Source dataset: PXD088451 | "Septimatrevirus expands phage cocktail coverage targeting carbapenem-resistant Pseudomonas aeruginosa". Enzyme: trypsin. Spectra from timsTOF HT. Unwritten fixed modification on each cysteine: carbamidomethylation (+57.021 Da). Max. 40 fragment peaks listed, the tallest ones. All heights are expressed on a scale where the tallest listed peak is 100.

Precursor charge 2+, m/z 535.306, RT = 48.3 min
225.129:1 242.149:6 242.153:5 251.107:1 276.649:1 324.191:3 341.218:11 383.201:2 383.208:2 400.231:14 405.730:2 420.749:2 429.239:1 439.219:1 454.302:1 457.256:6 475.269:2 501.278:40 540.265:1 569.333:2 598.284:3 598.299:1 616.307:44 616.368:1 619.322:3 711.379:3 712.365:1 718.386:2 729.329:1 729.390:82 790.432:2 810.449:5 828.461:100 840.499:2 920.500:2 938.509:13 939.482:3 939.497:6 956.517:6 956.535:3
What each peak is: 828.461 is y8 | 729.390 is y7 | 616.307 is y6 | 501.278 is y5 | 400.231 is y4 | 938.509 is y9-H2O | 341.218 is b3 | 956.517 is y9 | 242.149 is b2 | 810.449 is y8-H2O | 939.482 is y9-NH3 | 711.379 is y7-H2O | 324.191 is b3-NH3 | 569.333 is b5 | 405.730 is y8-H2O(2+) | 383.201 is y4-NH3 | 598.299 is y6-H2O | 454.302 is b4 | 712.365 is y7-NH3
Candidates:
* LQVLDTPAGR [very high, 99%]
Calculated mass: 1068.5928 Da
Matched intensity: 87%
Cleavages seen: 6 of 9
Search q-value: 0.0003
Precursor neutral mass: 1068.597 Da
Residues the ladder does not order: P7-R10